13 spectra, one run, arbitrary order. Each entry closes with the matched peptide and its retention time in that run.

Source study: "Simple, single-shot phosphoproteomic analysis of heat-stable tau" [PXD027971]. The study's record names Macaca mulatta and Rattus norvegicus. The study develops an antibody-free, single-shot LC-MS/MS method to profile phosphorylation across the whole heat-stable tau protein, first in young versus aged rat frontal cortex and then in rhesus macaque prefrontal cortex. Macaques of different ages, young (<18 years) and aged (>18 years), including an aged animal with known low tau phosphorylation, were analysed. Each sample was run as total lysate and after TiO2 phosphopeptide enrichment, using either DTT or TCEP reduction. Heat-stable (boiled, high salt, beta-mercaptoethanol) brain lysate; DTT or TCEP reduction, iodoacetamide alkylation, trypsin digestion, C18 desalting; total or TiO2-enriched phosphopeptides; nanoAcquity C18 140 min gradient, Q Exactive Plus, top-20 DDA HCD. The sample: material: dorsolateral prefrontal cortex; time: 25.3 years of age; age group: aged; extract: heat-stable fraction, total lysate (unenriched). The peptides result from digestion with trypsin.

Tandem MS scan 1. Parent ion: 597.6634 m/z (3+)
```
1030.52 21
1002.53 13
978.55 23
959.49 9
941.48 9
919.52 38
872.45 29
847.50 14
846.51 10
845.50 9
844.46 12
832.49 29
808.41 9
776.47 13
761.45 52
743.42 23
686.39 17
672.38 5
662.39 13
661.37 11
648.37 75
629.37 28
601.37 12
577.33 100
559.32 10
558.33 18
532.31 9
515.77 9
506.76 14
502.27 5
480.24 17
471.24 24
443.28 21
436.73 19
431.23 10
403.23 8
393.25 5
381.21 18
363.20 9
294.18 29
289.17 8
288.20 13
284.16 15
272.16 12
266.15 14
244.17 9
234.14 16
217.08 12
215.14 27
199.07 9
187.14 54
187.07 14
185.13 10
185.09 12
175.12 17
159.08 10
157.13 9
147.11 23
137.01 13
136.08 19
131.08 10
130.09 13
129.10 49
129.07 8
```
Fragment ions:
y_1	147.11
y_2	294.18
y_3	393.25
y_5	577.33
y_5^2	289.17
y_6	648.37
y_7	761.45
y_8	832.49
y_9	919.52
b_5	558.33
b_6	629.37
b_7	686.39
b_8	743.42
b_9	872.45
b_9^2	436.73
b_10	959.49
b_11	1030.52
b_11^2	515.77
y_1-18	129.10
y_1-17	130.09
y_5-18	559.32
b_8-18^2	363.20
b_10-18	941.48
b_10-18^2	471.24
b_11-18^2	506.76
a_6	601.37
a_9	844.46
a_11	1002.53
int. AG	129.07
int. SA-28	131.08
int. AL-28	157.13
int. SA	159.08
int. PS	185.09
int. AL	185.13
int. GE	187.07
int. ES-18	199.07
int. ES	217.08
int. PSV-18	266.15
int. SAL	272.16
int. PSV	284.16
int. PSVF	431.23
Candidate: RKTTAAGGESALAPSVFK
Match confidence: secure
Could also be: -
tR = 106.9 min

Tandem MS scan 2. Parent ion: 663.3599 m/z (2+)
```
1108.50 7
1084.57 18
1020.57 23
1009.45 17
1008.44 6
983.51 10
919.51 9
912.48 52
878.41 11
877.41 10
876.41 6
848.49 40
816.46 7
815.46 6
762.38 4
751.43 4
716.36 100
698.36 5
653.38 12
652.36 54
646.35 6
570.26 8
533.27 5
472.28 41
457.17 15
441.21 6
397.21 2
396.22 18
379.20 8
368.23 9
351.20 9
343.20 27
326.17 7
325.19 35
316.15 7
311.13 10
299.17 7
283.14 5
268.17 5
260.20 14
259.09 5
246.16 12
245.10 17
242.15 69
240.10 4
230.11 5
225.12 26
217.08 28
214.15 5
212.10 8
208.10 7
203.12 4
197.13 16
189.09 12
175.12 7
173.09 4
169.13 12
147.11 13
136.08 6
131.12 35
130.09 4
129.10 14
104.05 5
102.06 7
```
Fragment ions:
y_1	147.11
y_2	260.20
y_4	472.28
y_6	716.36
y_8	912.48
y_9	983.51
y_10	1084.57
b_2	242.15
b_3	343.20
y_1-18	129.10
y_1-17	130.09
y_6-64	652.36
y_6-18	698.36
y_8-64	848.49
y_10-64	1020.57
b_2-17	225.12
b_3-18	325.19
b_3-17	326.17
b_4-18	396.22
a_2	214.15
int. PV-28	169.13
int. TA	173.09
int. PV	197.13
int. QT-18	212.10
int. QT	230.11
int. PM[+15.9949]	245.10
int. APV	268.17
int. PVPM[+15.9949]	441.21
int. PM[+15.9949]PD	457.17
int. PM[+15.9949]PDL	570.26
imm(M)	104.05
Candidate: LQTAPVPM[+15.9949]PDLK
Match confidence: secure
Could also be: -
tR = 80.2 min

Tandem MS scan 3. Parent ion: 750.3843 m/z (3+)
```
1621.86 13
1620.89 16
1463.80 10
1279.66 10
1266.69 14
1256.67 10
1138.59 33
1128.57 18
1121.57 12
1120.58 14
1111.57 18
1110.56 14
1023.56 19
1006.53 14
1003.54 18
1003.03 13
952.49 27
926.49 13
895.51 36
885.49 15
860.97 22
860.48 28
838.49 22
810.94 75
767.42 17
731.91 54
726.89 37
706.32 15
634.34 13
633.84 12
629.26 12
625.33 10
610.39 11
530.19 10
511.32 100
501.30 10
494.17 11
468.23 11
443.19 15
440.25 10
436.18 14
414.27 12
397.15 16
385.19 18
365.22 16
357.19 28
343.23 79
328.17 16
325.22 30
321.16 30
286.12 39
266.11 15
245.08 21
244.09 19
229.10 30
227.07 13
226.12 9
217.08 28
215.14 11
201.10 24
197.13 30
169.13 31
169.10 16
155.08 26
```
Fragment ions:
y_3	343.23
y_4	414.27
y_5	511.32
y_6	610.39
y_8	838.49
y_9	895.51
y_10	1023.56
y_11	1138.59
y_12	1266.69
y_12^2	633.84
y_14^2	731.91
y_15^2	767.42
y_16	1620.89
y_16^2	810.94
y_17^2	860.48
y_20^2	1003.03
b_2	245.08
b_5	530.19
b_6	629.26
b_14^2	706.32
y_3-18	325.22
y_10-17	1006.53
y_11-18	1120.58
y_11-17	1121.57
y_12-17^2	625.33
b_2-18	227.07
a_2	217.08
int. GP	155.08
int. AP	169.10
int. PV-28	169.13
int. PV	197.13
int. PM-28	201.10
int. PM	229.10
int. DQ	244.09
int. GPM	286.12
int. PMV	328.17
int. VPAP	365.22
int. PVKD	440.25
y_12^2+i	634.34
Candidate: DEGPMVSAPVKDQGPMVPAPVK
Match confidence: secure
Could also be: -
tR = 98.4 min

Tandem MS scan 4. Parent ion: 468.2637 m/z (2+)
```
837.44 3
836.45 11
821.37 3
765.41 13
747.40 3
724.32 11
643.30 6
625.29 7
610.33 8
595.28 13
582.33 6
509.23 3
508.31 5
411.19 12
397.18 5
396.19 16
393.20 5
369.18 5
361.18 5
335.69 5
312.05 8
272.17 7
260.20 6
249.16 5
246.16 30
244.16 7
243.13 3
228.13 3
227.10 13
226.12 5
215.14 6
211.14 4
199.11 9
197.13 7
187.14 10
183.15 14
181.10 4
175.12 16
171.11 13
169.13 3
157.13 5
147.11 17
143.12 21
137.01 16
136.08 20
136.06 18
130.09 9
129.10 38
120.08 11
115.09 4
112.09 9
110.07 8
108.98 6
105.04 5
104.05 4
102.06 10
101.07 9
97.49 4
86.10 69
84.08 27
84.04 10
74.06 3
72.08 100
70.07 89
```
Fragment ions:
y_1	147.11
y_2	260.20
y_4	508.31
y_6	765.41
y_7	836.45
b_2	171.11
y_1-18	129.10
y_1-17	130.09
y_6-18	747.40
b_4-17	411.19
a_2	143.12
imm(V)	72.08
imm(T)	74.06
imm(E-18)	84.04
imm(K-17)	84.08
imm(L/I)	86.10
imm(Q)	101.07
imm(E)	102.06
imm(F)	120.08
Candidate: VAEQTFIK
Match confidence: secure
Could also be: -
tR = 59.8 min

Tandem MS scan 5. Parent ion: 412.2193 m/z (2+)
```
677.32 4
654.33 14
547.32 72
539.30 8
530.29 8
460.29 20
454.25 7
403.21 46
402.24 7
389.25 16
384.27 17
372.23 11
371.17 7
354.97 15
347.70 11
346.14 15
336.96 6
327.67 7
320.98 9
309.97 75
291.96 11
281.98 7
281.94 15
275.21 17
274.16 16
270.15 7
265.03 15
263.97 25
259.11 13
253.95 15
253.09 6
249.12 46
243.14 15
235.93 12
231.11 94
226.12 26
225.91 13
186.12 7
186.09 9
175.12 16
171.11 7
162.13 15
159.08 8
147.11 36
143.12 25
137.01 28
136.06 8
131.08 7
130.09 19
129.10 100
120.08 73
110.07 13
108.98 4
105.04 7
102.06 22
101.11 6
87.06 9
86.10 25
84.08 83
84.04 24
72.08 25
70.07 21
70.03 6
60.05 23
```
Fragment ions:
y_1	147.11
y_2	275.21
y_3	389.25
y_4	460.29
y_5	547.32
y_5^2	274.16
y_6^2	347.70
b_6	677.32
y_1-18	129.10
y_1-17	130.09
y_3-17	372.23
y_5-17	530.29
b_2-18	259.11
b_3-18	346.14
a_1	102.06
a_2	249.12
precursor-18^2	403.21
imm(S)	60.05
imm(E-18)	84.04
imm(K-17)	84.08
imm(N)	87.06
imm(K)	101.11
imm(F)	120.08
Candidate: EFSANKK
Match confidence: secure
Could also be: -
tR = 23.1 min

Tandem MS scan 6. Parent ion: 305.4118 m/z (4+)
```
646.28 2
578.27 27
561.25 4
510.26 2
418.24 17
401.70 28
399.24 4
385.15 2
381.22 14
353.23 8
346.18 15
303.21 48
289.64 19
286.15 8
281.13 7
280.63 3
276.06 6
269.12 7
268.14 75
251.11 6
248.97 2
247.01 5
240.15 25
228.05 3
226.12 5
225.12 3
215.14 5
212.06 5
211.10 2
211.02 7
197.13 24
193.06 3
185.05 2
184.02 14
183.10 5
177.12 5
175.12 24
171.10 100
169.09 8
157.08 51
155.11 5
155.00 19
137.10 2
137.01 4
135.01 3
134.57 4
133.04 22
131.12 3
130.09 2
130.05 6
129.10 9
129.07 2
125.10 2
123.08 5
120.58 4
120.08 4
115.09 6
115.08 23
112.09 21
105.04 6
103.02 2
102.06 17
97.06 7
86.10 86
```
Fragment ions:
y_1	175.12
y_2	303.21
y_3	418.24
y_4	578.27
y_4^2	289.64
y_5^2	346.18
b_2	286.15
b_3	399.24
y_4-17	561.25
y_4-18^2	280.63
y_4-17^2	281.13
y_6-18^2	401.70
b_2-18	268.14
b_2-17	269.12
b_2-18^2	134.57
b_3-18	381.22
b_4-18	510.26
a_1	102.06
int. C[+57.0215]D	276.06
imm(L/I)	86.10
imm(R-17)	112.09
imm(C(cam))	133.04
Candidate: ERLELC[+57.0215]DKR
Match confidence: secure
Could also be: -
tR = 67.4 min

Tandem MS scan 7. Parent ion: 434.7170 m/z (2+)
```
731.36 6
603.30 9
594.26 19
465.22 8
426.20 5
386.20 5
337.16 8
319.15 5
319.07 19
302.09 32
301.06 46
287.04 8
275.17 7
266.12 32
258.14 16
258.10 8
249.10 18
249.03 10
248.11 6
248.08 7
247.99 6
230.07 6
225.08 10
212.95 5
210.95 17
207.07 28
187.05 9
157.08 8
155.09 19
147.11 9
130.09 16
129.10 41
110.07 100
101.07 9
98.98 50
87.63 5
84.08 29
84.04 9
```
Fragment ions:
y_1	147.11
y_2	275.17
y_5	603.30
y_6	731.36
b_2	266.12
b_3	337.16
b_4	465.22
b_5	594.26
y_1-18	129.10
y_1-17	130.09
y_2-17	258.14
y_3-18	386.20
b_2-18	248.11
b_2-17	249.10
b_3-18	319.15
precursor-17^2	426.20
imm(E-18)	84.04
imm(K-17)	84.08
imm(Q)	101.07
imm(H)	110.07
Candidate: HQAQEQK
Match confidence: secure
Could also be: -
tR = 10.2 min

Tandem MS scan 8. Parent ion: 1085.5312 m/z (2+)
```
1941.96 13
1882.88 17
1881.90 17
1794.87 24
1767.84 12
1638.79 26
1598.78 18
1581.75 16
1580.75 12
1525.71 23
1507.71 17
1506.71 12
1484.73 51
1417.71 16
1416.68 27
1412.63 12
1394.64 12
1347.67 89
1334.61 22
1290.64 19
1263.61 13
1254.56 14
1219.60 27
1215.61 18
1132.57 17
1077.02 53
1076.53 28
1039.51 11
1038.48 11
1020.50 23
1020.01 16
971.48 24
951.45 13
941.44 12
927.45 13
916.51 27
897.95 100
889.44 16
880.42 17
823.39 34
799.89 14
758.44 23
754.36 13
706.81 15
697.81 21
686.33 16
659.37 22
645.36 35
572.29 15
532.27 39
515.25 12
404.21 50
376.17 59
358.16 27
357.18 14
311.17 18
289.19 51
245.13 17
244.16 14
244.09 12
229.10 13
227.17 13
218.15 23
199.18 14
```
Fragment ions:
y_2	218.15
y_3	289.19
y_4	404.21
y_5	532.27
y_6	645.36
y_7	758.44
y_9	916.51
y_11	1132.57
y_12	1219.60
y_13	1290.64
y_14	1347.67
y_15	1484.73
y_16	1598.78
y_16^2	799.89
y_18	1794.87
y_18^2	897.95
y_19	1941.96
y_19^2	971.48
y_20^2	1020.01
b_2	229.10
b_3	376.17
b_5	572.29
b_6	686.33
b_7	823.39
b_8	880.42
b_9	951.45
b_10	1038.48
b_12	1254.56
b_14	1412.63
b_14^2	706.81
b_15	1525.71
b_16	1638.79
b_18^2	941.44
y_5-17	515.25
y_16-18	1580.75
y_16-17	1581.75
y_18-17^2	889.44
b_3-18	358.16
b_14-18^2	697.81
b_15-18	1507.71
b_15-18^2	754.36
precursor-18^2	1076.53
precursor-17^2	1077.02
int. LL-28	199.18
int. LL	227.17
int. QD	244.09
int. PF	245.13
int. PVN	311.17
int. LQD	357.18
Candidate: MPFPVNHGASSEGTLLQDAAK
Match confidence: secure
Could also be: -
tR = 122.6 min

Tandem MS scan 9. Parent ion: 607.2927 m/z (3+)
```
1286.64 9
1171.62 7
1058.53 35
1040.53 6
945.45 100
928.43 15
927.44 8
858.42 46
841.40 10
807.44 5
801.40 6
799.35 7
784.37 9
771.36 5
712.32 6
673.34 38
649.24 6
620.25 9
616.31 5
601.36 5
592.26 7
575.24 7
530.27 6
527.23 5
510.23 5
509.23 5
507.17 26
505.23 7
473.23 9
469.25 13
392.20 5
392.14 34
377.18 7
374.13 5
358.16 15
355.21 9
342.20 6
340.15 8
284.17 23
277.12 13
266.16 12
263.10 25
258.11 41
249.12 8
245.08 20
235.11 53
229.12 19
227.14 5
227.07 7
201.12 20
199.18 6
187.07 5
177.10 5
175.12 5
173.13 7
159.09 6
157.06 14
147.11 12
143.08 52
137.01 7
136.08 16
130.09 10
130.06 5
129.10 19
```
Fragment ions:
y_1	147.11
y_2	284.17
y_3	355.21
y_4	469.25
y_5	616.31
y_6	673.34
y_7	801.40
y_8	858.42
y_9	945.45
y_9^2	473.23
y_10	1058.53
y_11	1171.62
y_12	1286.64
b_2	143.08
b_3	258.11
b_6	649.24
y_1-18	129.10
y_1-17	130.09
y_2-18	266.16
y_7-17	784.37
y_8-17	841.40
y_9-18	927.44
y_9-17	928.43
y_10-18	1040.53
int. LS-28	173.13
int. AD	187.07
int. LS	201.12
int. ED-18	227.07
int. DL	229.12
int. DF-28	235.11
int. ED	245.08
int. FE-28	249.12
int. DF	263.10
int. FE	277.12
int. EDL-18	340.15
int. DLL	342.20
int. EDL	358.16
int. DFE-18	374.13
int. DFE	392.14
int. FEDL	505.23
int. DFED	507.17
Candidate: AADFEDLLSGQGFNAHK
Match confidence: secure
Could also be: -
tR = 137.2 min

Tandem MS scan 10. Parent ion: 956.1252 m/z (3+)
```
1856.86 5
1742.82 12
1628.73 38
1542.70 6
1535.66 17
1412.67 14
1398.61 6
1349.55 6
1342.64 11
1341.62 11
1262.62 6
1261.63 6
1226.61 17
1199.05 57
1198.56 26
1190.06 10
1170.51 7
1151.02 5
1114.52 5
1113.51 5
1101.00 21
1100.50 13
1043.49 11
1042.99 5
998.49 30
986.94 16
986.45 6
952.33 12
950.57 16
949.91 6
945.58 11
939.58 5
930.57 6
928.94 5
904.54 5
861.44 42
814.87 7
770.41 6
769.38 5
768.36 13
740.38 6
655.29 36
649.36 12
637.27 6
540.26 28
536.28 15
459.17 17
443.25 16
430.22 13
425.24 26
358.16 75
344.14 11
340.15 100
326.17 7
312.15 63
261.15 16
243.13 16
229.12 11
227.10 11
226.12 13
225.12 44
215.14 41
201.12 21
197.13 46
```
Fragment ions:
y_2	261.15
y_4	536.28
y_5	649.36
y_7	861.44
y_8	998.49
y_9	1113.51
y_10	1226.61
y_11	1341.62
y_12	1412.67
y_14	1628.73
y_14^2	814.87
y_16	1856.86
y_16^2	928.94
y_17^2	986.45
y_18^2	1042.99
y_19^2	1100.50
y_21^2	1198.56
b_2	243.13
b_3	358.16
y_21-17^2	1190.06
b_2-18	225.12
b_3-18	340.15
a_2	215.14
int. PV	197.13
int. IS	201.12
int. LD	229.12
int. PVD	312.15
int. DLP	326.17
int. DLD	344.14
int. DLPV	425.24
int. DLDD	459.17
int. PVDLDD	655.29
y_18^2+i	1043.49
y_19^2+i	1101.00
y_9+i	1114.52
y_21^2+i	1199.05
Candidate: ELDLPVDLDDISEADLDHPDLFQNK
Match confidence: secure
Could also be: -
tR = 158.8 min

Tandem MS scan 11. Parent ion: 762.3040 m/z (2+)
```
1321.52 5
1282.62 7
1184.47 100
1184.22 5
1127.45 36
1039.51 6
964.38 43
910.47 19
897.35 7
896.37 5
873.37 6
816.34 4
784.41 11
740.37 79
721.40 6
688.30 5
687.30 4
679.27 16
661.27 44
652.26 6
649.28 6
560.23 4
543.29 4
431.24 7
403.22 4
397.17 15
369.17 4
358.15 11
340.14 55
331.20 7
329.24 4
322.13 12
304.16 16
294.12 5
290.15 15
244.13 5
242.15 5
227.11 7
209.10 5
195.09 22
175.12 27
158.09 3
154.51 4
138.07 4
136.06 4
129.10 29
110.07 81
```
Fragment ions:
y_1	175.12
y_2	304.16
y_5	649.28
y_8	964.38
y_9	1127.45
y_10	1184.47
y_11	1321.52
y_11^2	661.27
b_3	340.14
b_4	397.17
b_5	560.23
y_1-17	158.09
y_11-18^2	652.26
b_3-18	322.13
int. HG	195.09
int. AH	209.10
int. HGY	358.15
imm(H)	110.07
Candidate: MAHGYGEESEEER
Match confidence: secure
Could also be: -
tR = 44.6 min

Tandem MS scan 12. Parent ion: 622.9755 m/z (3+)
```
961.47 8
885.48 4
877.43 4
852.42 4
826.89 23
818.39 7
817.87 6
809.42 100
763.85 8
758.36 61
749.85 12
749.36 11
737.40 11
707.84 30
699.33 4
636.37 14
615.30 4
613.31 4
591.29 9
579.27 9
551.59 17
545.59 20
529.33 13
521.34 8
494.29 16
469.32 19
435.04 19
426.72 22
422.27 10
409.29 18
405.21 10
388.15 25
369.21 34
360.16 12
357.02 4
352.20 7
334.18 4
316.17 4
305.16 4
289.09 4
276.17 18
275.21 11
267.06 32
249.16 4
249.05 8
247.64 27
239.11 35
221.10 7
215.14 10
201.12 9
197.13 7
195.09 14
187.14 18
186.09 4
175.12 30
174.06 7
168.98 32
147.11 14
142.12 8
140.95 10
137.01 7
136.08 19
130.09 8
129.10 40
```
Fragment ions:
y_1	175.12
y_3	494.29
y_3^2	247.64
y_4^2	305.16
y_6	852.42
y_6^2	426.72
y_9^2	615.30
y_11^2	707.84
y_12^2	758.36
y_13^2	826.89
y_13^3	551.59
b_2	215.14
b_3	352.20
b_7	737.40
y_12-18^2	749.36
y_12-17^2	749.85
b_2-18	197.13
b_3-18	334.18
a_2	187.14
imm(Y)	136.08
Candidate: ITHTGQVYDDKDYRR
Match confidence: secure
Could also be: -
tR = 85.9 min

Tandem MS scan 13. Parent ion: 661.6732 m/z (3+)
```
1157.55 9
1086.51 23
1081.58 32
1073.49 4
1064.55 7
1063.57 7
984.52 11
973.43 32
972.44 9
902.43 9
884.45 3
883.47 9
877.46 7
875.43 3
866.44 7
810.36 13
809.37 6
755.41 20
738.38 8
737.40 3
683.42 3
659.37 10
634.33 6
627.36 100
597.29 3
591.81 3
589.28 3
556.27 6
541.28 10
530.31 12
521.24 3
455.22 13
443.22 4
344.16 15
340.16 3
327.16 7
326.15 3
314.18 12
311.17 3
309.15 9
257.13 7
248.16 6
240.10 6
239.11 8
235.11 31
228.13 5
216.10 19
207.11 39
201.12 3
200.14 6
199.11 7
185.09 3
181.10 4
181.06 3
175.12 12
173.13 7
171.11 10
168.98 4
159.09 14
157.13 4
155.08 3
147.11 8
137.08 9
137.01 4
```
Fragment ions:
y_1	175.12
y_5	530.31
y_6	627.36
y_6^2	314.18
y_7	755.41
y_8	883.47
y_9	984.52
y_10	1081.58
y_10^2	541.28
y_11^2	591.81
y_16^2	884.45
b_2	216.10
b_3	344.16
b_4	443.22
b_8	902.43
y_7-17	738.38
y_8-17	866.44
y_10-18	1063.57
y_10-17	1064.55
b_3-18	326.15
b_6-18	597.29
int. PG	155.08
int. TP-28	171.11
int. VT-28	173.13
int. TP-18	181.10
int. TP	199.11
int. QV-28	200.14
int. VT	201.12
int. QV	228.13
int. QQ	257.13
int. PTQ-18	309.15
int. PTQ	327.16
int. QPGG	340.16
int. PTQQ	455.22
imm(W)	159.09
Candidate: SQQVTAWTPTQQPGGQLR
Match confidence: secure
Could also be: -
tR = 88.9 min